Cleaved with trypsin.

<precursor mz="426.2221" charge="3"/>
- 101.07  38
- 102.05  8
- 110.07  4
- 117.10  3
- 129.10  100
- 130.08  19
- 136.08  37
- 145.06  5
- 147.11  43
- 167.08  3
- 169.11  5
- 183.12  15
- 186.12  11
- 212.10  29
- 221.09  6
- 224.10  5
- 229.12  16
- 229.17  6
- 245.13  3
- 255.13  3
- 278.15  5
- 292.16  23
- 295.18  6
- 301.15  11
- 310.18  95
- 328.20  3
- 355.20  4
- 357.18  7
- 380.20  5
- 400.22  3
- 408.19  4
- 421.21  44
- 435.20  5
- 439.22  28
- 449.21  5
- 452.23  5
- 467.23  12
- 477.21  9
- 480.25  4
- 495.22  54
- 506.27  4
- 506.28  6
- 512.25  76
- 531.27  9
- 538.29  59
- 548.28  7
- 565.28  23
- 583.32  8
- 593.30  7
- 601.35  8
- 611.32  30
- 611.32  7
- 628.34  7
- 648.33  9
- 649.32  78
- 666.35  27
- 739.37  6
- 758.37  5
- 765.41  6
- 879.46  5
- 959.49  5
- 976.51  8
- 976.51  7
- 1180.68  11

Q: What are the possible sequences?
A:
- DGKPNVQVEYK (very high, 99%)

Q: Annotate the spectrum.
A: y2 at 310.18, y5-17 at 649.32, b5 at 512.25, y4 at 538.29, b5-17 at 495.22, y3-18 at 421.21, y1 at 147.11, immonium Y at 136.08, b6 at 611.32, int PN at 212.10, y3 at 439.22, y5 at 666.35, y2-18 at 292.16, int VE at 229.12, int GK at 186.12, b3 at 301.15, y5-18 at 648.33, a6 at 583.32, b6-18 at 593.30, int QVE at 357.18, y8 at 976.51, b7 at 739.37, y6 at 765.41, y8-17 at 959.49, y7 at 879.46, a2 at 145.06, y8-17(2+) at 480.25

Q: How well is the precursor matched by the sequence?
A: From the calculated m/z, 426.2226, an error of -1.1 ppm follows.